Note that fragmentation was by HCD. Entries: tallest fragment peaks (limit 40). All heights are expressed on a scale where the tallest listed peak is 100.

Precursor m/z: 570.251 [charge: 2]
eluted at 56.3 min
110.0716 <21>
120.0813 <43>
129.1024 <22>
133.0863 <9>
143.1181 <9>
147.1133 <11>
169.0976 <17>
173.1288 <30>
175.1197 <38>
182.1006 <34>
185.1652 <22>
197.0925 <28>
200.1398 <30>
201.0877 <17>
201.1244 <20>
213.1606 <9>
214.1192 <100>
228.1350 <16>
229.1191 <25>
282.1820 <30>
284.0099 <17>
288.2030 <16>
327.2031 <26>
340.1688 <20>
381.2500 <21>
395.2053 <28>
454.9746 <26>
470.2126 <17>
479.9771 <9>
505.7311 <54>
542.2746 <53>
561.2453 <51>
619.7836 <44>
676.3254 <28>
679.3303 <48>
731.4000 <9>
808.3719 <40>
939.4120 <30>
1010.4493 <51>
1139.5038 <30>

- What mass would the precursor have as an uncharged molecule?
  Taking the proton mass 1.00728 off the m/z and then multiplying by 2 gives 1138.487 Da.

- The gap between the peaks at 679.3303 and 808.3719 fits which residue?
  They sit 129.0416 apart, and that matches glutamate (E) (residue mass 129.0426).

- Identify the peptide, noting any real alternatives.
  EAMEHFGYR, probability 99%

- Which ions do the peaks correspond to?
  175.1197 y1 | 395.2053 y3 | 542.2746 y4 | 679.3303 y5 | 340.1688 y5++ | 808.3719 y6 | 939.4120 y7 | 470.2126 y7++ | 1010.4493 y8 | 505.7311 y8++ | 201.0877 b2 | 561.2453 parent-H2O++ | 1139.5038 parent | 110.0716 immonium H | 120.0813 immonium F